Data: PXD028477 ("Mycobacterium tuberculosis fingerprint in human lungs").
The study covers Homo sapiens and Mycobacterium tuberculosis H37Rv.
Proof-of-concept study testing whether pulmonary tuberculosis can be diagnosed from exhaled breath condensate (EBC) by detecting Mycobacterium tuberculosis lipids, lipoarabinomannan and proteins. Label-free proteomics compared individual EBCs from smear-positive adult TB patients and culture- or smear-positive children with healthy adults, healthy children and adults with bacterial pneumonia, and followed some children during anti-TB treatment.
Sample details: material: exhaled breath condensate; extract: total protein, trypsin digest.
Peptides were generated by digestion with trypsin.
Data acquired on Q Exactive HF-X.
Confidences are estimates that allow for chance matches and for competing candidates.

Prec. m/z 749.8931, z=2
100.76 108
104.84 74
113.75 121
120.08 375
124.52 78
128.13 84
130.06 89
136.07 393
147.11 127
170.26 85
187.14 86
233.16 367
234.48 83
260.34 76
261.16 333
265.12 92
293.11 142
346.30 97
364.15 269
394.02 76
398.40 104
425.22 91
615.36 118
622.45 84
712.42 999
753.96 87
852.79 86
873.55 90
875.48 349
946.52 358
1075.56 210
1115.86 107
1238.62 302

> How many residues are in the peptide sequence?
12 residues.

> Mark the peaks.
imm F	120.08
imm Y	136.07
a2	233.16
b2	261.16
internal YE-28	265.12
internal YE	293.11
internal YEA	364.15
internal PPMV	425.22
y5	615.36
y6	712.42
y7	875.48
y8	946.52
y9	1075.56
y10	1238.62

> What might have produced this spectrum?
LFYEAYPPMVIR (very high)